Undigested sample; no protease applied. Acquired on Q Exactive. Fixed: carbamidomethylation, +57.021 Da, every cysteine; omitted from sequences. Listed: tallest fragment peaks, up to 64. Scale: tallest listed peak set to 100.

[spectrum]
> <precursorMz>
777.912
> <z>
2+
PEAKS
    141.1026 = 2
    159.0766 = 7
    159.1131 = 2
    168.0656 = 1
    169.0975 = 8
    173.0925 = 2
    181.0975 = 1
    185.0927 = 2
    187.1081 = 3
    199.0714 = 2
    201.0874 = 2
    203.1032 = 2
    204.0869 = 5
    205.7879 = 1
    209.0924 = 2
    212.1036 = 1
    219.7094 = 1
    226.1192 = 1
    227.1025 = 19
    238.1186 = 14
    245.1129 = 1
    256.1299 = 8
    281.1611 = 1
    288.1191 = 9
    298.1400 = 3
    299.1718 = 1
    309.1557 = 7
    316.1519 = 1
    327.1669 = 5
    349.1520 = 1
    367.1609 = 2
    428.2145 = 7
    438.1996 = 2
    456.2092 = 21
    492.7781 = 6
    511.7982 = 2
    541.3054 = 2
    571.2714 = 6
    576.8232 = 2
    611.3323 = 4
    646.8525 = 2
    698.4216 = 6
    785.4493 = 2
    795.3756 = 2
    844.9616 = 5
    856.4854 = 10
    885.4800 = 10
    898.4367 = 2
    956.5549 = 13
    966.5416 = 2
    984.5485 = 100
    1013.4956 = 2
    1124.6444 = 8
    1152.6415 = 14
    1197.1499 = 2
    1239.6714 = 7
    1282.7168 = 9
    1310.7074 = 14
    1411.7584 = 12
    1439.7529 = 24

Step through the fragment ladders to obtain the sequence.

The neutral mass calculated from the precursor m/z 777.912 and charge 2+ is 1553.809 Da.

y ladder, starting at 19.018 for water plus a proton, read from the C-terminus:
y2 245.1129: +226.0951 = a gap (could be E + P, in either order)
y ion 571.2714: +326.1585 = a gap that this step does not resolve
y ion 1013.4956: +442.2242 = a gap that this step does not resolve
The gap from the last y ion to the whole peptide (MH+) is 541.32, which corresponds to a gap that this step does not resolve

From a start of one proton (1.007), the b ions read from the N-terminal end:
b2 187.1081: +186.1008 = a gap (could be S + V, in either order)
b3 316.1519: +129.0438 = E
b ion 698.4216: +382.2697 = a gap that this step does not resolve
b ion 785.4493: +87.0277 = S
b ion 856.4854: +71.0361 = A
b ion 984.5485: +128.0631 = Q
b ion 1152.6415: +168.0930 = a gap (could be A + P, in either order)
b ion 1239.6714: +87.0299 = S
b ion 1310.7074: +71.0360 = A
b ion 1439.7529: +129.0455 = E
The gap from the last b ion to the whole peptide (MH+, less water) is 97.05, which corresponds to P

Between the cleavages of b 316.1519 and y 1013.4956, by the precursor mass: 226.18 = maybe L/I + L/I
Between the cleavages of b 698.4216 and y 1013.4956, by the precursor mass: 156.09 = R

Result: <gap 186.1008>E<gap 226.18>RSAQ<gap 168.0930>SAEP, incomplete where a mass is shown.

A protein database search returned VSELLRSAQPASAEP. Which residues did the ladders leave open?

186.1008 Da is VS, whose residues add up to 186.100.
226.18 Da is LL, whose residues add up to 226.168.
168.0930 Da is PA, whose residues add up to 168.090.
The whole peptide comes to 1553.805 Da, against 1553.809 measured.

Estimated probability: 0.99
Labelled peaks: y2 = 245.1129; y6 = 571.2714; y10 = 1013.4956; b2 = 187.1081; b3 = 316.1519; b6 = 698.4216; b7 = 785.4493; b8 = 856.4854; b9 = 984.5485; b9^2+ = 492.7781; b10^2+ = 541.3054; b11 = 1152.6415; b11^2+ = 576.8232; b12 = 1239.6714; b13 = 1310.7074; b14 = 1439.7529; y2-H2O = 227.1025; y5-H2O = 456.2092; b2-H2O = 169.0975; b3-H2O = 298.1400; b9-H2O = 966.5416; b12-H2O^2+ = 611.3323; b13-H2O^2+ = 646.8525; a2 = 159.1131; a9 = 956.5549; a11 = 1124.6444; a13 = 1282.7168; a14 = 1411.7584; SA internal = 159.0766; AE-CO internal = 173.0925; AE internal = 201.0874; QP internal = 226.1192; PAS-H2O internal = 238.1186; PAS internal = 256.1299; SAE internal = 288.1191; PASA internal = 327.1669